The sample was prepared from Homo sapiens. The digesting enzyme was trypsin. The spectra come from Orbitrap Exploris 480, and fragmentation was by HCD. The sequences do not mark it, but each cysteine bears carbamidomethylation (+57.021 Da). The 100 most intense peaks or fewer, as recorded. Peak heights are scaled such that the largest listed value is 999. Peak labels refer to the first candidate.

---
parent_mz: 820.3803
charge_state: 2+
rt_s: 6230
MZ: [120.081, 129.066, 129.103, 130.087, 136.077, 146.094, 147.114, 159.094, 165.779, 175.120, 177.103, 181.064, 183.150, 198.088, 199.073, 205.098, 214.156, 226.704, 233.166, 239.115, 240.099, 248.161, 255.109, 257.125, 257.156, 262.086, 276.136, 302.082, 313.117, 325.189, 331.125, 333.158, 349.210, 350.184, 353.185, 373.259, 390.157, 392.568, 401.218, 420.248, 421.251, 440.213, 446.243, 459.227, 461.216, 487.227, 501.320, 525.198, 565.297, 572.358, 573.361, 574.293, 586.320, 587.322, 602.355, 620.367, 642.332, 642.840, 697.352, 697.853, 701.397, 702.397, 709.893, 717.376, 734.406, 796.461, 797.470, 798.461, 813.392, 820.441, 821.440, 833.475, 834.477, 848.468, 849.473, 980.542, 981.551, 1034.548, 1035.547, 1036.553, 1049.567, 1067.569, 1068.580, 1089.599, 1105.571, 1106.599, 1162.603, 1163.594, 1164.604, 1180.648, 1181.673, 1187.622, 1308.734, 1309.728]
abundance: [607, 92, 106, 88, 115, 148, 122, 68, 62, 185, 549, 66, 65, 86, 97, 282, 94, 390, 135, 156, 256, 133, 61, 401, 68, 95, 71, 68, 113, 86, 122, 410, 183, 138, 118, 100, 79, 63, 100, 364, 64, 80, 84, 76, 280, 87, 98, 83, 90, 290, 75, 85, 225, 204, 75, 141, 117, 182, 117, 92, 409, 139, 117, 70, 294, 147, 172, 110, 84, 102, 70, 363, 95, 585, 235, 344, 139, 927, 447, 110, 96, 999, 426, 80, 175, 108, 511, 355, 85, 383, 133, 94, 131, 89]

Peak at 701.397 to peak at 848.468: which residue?
Between the peaks lies a gap of 147.071, matching phenylalanine (F), for which the residue mass is 147.068.

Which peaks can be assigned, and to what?
175.120 = y1, 373.259 = y3, 501.320 = y4, 572.358 = y5, 701.397 = y6, 848.468 = y7, 1034.548 = y8, 1105.571 = y9, 1162.603 = y10, 331.125 = b3, 257.156 = y2-NH3, 199.073 = b2-H2O, 313.117 = b3-H2O, 120.081 = imm F, 159.094 = imm W, 573.361 = y5 iso1, 702.397 = y6 iso1, 849.473 = y7 iso1, 1035.547 = y8 iso1, 1036.553 = y8 iso2

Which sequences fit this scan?
DTNM(+15.99)GAWFEAQVVR (99%)
Probable co-eluting peptide: GFQQISFVNSIATTK [z=2] - 147.114 = y1, 205.098 = b2, 248.161 = y2, 333.158 = b3, 349.210 = y3, 420.248 = y4, 461.216 = b4, 620.367 = y6, 734.406 = y7, 833.475 = y8, 980.542 = y9